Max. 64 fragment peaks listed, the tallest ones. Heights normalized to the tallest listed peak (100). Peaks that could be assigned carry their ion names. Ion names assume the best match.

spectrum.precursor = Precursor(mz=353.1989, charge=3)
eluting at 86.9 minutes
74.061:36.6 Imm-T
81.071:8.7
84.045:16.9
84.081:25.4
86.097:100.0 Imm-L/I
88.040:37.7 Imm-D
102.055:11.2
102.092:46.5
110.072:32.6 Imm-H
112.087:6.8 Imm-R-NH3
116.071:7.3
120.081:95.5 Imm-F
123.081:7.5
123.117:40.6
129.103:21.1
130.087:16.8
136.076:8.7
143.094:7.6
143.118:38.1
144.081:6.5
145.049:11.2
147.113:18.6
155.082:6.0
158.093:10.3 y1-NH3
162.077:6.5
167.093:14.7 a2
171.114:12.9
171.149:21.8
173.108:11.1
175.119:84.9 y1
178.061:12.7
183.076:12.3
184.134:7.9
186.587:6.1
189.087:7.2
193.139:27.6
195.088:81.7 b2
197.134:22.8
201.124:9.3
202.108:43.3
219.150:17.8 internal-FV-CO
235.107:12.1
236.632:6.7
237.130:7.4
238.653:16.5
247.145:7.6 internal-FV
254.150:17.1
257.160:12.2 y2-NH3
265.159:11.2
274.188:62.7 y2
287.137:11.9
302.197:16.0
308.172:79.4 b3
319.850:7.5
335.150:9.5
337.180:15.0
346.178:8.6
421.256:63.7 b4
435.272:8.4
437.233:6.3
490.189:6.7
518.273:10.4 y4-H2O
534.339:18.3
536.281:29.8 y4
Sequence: GHLLTDFVR
How sure: firm, 99%
PTMs: none
Monoisotopic mass: 1056.5716 Da
Matched intensity: 54%
Bond coverage: 6 of 8
Protein's organism: Caenorhabditis elegans
Observed mass: 1056.575 Da
Order not shown by the fragments: G1-H2, D6-F7

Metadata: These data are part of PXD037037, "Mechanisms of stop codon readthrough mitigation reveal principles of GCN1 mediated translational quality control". Organisms in this study: Caenorhabditis elegans and Homo sapiens. The protease used was trypsin. The fragmentation method was HCD, and the measurements were made on Q Exactive HF.